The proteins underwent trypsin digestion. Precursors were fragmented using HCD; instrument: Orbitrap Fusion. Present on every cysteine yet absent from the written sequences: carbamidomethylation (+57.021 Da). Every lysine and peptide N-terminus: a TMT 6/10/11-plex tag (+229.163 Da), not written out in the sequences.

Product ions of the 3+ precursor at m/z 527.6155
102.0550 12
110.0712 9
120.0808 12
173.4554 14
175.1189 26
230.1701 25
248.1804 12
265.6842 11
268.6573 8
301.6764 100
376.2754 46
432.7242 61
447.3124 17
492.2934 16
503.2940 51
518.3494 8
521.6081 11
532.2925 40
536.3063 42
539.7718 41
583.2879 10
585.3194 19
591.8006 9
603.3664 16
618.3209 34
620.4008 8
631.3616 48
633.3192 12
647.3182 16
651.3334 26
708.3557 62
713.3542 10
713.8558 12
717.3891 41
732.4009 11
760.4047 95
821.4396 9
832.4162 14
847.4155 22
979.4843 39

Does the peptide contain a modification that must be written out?
No modifications to list.

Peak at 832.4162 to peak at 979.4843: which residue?
Gap 147.0681: phenylalanine (F), residue mass 147.0684.

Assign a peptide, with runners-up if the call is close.
* RTDFDVDSQIR - 99%

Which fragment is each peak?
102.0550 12 ?
110.0712 9 ?
120.0808 12 immonium F
173.4554 14 ?
175.1189 26 y1
230.1701 25 tag ion
248.1804 12 ?
265.6842 11 ?
268.6573 8 ?
301.6764 100 b3 2+
376.2754 46 ?
432.7242 61 b5 2+
447.3124 17 ?
492.2934 16 ?
503.2940 51 y4
518.3494 8 ?
521.6081 11 precursor-H2O 3+
532.2925 40 ?
536.3063 42 ?
539.7718 41 b7 2+
583.2879 10 b8 2+
585.3194 19 b3-NH3
591.8006 9 ?
603.3664 16 ?
618.3209 34 y5
620.4008 8 ?
631.3616 48 ?
633.3192 12 ?
647.3182 16 b9 2+
651.3334 26 ?
708.3557 62 ?
713.3542 10 ?
713.8558 12 ?
717.3891 41 y6
732.4009 11 ?
760.4047 95 ?
821.4396 9 ?
832.4162 14 y7
847.4155 22 b5-NH3
979.4843 39 y8

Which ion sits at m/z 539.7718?
Peak at m/z 539.7718, assigned b7 2+: the first 7 residues (RTDFDVD), charge 2+.

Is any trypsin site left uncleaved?
Missed after R1; count 1.

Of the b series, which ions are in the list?
b3, b5, b7, b8 and b9.

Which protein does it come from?
Cilia- and flagella-associated protein 44 (CFAP44, Q96MT7), residues 977 to 987.